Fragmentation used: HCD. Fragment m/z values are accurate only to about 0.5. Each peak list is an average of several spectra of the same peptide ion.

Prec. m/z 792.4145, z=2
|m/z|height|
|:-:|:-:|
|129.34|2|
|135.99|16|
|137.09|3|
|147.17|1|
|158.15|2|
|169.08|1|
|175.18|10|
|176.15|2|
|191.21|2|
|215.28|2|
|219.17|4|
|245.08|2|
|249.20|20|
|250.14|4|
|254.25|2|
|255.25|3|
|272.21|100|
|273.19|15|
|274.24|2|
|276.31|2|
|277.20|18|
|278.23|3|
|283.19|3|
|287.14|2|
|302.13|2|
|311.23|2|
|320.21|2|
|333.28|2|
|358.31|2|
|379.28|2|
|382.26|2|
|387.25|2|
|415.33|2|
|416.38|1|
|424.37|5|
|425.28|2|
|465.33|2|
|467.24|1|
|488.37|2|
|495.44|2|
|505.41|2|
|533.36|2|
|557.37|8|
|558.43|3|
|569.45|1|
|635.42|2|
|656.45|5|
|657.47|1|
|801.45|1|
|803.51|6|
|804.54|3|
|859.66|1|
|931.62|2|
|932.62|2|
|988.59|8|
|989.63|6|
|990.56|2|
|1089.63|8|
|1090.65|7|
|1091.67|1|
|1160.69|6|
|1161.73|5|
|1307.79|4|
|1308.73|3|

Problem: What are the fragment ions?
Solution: y1 +R 175.18 | y2 +P 272.21 | y3 +D 387.25 | y5 +GL 557.37 | y6 +V 656.45 | y7 +F 803.51 | y8 +Q 931.62 | y9 +G 988.59 | y10 +T 1089.63 | y11 +A 1160.69 | y12 +F 1307.79 | b2 +LY 277.20 | b3 +F 424.37 | y2-H2O 254.25 | y2-NH3 255.25 | a2 249.20 | immonium Y 135.99 | b3 M+1 425.28 | y5 M+1 558.43 | y6 M+1 657.47 | y7 M+1 804.54 | y8 M+1 932.62 | y9 M+1 989.63 | y11 M+1 1161.73 | y12 M+1 1308.73

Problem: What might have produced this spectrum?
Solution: LYFATGQFVGLDPR
How sure: confident